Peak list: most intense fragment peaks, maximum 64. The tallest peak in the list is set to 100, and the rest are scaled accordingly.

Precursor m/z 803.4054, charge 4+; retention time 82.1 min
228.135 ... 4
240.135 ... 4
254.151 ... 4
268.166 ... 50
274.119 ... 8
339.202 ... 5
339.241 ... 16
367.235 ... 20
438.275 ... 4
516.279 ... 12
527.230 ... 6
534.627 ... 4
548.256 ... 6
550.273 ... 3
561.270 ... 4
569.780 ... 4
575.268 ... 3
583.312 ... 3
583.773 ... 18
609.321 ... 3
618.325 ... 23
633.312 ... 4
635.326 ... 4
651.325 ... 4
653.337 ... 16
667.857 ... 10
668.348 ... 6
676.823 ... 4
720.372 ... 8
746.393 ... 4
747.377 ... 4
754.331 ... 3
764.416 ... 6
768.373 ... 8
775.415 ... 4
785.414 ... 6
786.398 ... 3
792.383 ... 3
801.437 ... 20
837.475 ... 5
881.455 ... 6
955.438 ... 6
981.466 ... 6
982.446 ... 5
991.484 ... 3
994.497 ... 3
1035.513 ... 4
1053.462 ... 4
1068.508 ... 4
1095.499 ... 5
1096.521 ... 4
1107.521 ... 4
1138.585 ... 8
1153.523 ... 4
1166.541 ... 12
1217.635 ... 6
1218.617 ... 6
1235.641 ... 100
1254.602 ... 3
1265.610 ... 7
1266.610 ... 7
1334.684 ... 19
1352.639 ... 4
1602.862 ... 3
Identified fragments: b2 (228.135), internal-APA (240.135), internal-VPG (254.151), internal-PAV (268.166), internal-SW (274.119), internal-APAV (339.202), internal-PAVV (367.235), y5 (516.279), y16 3+ (534.627), b10 2+ (548.256), b5 (550.273), internal-PGSLID (583.312), b11 2+ (583.773), y12-H2O 2+ (609.321), y12 2+ (618.325), b12 2+ (633.312), y6-H2O (635.326), b6 (651.325), y6 (653.337), y13 2+ (667.857), b13 2+ (676.823), b7-H2O (746.393), b7-NH3 (747.377), y7 (768.373), y16 2+ (801.437), y8 (881.455), b9 (981.466), b10 (1095.499), y11 (1138.585), b11 (1166.541), y12-H2O (1217.635), y12-NH3 (1218.617), y12 (1235.641), b12 (1265.610), b12 iso1 (1266.610), b13 (1352.639)
Possible sequences:
  INNAHTIGC[+57.0215]NAVSWAPAVVPGSLIDHPSGQK: high, 99%
Modifications: carbamidomethylation on C9
Explained intensity: 74%
Bond coverage: 16 of 30
Protein: Protein SEC13 homolog (SEC13, P55735)
Residues: 145-175
Neutral mass: 3209.592 Da
Residues the ladder does not order: I1-N2, N3-H5, I7-C9, W14-A15, P16-V18, G21-L23, P27-K31

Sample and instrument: Species sampled: Homo sapiens. Conditions of this sample: time: 7 h; method: label-free. Digestion was done with trypsin. Fragmentation: HCD.